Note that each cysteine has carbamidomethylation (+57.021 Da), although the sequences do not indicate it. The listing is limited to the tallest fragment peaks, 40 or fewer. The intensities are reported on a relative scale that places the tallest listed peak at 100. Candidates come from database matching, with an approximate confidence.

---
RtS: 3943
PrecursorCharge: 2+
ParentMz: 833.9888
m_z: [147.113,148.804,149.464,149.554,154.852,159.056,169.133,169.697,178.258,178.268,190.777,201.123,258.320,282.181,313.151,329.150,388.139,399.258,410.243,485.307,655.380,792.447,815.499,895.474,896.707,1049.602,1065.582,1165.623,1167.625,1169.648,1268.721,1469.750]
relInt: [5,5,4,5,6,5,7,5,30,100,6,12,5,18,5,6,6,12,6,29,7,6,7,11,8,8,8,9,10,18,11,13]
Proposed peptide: VTVVVGASQDIIPQLK (confidence 90%)
Modifications: none | Molecular formula: C75H131N19O23 | Matched intensity: 26% | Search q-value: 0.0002 | Residues the ladder does not order: V1-T2, G6-I12, P13-L15
Fragment matches:
485.307 → y(4)
282.181 → b(3)-H2O
1169.648 → y(11)
201.123 → b(2)
399.258 → b(4)
1268.721 → y(12)
147.113 → y(1)

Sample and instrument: Conditions of this sample: organism: Papio (baboon). Enzyme: trypsin. Instrument: Orbitrap Fusion Lumos (fragmentation by HCD).